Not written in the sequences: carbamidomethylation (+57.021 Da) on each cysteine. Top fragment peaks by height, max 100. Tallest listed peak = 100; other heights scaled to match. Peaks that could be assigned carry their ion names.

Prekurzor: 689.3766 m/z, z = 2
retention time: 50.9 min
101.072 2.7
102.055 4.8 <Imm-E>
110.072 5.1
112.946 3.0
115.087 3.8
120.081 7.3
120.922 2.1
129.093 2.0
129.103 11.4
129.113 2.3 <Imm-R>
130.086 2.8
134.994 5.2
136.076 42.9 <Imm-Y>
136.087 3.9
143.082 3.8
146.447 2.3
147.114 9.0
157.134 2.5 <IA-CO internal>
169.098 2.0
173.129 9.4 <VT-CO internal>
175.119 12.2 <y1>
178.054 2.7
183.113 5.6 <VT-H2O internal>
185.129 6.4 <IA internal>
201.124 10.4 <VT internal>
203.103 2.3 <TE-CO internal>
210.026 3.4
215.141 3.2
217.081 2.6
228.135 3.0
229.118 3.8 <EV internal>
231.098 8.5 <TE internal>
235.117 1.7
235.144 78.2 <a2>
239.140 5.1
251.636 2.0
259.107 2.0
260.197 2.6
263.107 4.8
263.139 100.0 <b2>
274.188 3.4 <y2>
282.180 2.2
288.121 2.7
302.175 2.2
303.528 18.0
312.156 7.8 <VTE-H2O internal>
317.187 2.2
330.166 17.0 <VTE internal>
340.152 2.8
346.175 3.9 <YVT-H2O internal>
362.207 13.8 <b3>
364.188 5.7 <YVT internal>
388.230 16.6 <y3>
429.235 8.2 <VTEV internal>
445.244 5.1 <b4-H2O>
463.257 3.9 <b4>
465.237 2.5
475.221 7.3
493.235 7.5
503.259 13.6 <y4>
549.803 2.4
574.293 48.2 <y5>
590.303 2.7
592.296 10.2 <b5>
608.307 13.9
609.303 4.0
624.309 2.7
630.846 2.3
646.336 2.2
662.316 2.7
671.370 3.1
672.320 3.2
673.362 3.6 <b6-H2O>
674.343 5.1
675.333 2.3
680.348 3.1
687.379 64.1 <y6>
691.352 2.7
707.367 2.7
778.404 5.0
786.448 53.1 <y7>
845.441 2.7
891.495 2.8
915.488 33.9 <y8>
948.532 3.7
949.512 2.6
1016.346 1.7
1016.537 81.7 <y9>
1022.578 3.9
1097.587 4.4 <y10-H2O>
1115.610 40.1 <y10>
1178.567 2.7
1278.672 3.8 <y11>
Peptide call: VYVTEVIADNVR [very strong, 99%]
Formula: C61H100N16O20
Mass error: +6.3 ppm
Intensity explained: 76%
Bond coverage: 11 of 11
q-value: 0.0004
Measured neutral mass: 1376.739 Da
Order taken from the database: none

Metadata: Taxon: Cohnella sp. A xanthan-degrading Cohnella sp. isolate from spoiled food thickener was grown on LB, glucose mineral medium or xanthan mineral medium. Culture supernatant secretomes (three biological replicates per medium) were compared by label-free proteomics to find xanthan-induced enzymes, leading to the xanthanase CspXan9 and its novel CBM66 xanthan-binding module. Sample details: strain: 56 VKM B-36720; genome: JAZDQE000000000; material: culture supernatant (secretome); extract: in-gel tryptic digest. Cleaved with trypsin. Fragmentation by HCD; spectra measured on Q Exactive HF.